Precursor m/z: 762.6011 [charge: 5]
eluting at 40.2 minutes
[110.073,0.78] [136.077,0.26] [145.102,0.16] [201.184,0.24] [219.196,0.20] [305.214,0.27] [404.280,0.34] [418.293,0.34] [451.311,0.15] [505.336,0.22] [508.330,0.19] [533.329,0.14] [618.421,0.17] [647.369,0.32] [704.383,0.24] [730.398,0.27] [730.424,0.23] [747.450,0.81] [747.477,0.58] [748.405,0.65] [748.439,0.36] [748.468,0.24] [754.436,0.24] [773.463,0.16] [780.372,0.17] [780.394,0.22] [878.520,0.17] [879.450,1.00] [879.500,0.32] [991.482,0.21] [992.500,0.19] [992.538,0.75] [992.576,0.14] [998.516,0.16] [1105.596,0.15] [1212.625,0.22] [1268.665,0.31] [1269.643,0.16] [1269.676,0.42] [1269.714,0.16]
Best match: (+304.21)-VENTMLLLPSVRPQDAGTYVC(+57.02)TATNHQGK(+304.21) (0.90)
Mass error: -4.5 ppm; Protein match: Heparan sulfate proteoglycan 2 (HSPG2, A0ABI8AJX6); Residues: 3648-3676; Residues whose order the peaks leave open: L7-N25, H26-Q27
Identified fragments:
b5 879.45
Imm-H 110.07
b6 992.54
b4 748.41
b1 404.28
b3 647.37
whole tag 305.21
b4-H2O 730.40
Imm-Y 136.08
a2 505.34
y2 508.33
y4 773.46
b18-NH3++ 1105.60
y1 451.31
b2 533.33

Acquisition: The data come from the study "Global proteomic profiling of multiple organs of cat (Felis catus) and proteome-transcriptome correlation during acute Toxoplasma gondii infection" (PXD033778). Taxonomy: Felis catus. Digestion was done with trypsin. Analysis was carried out on TripleTOF 5600.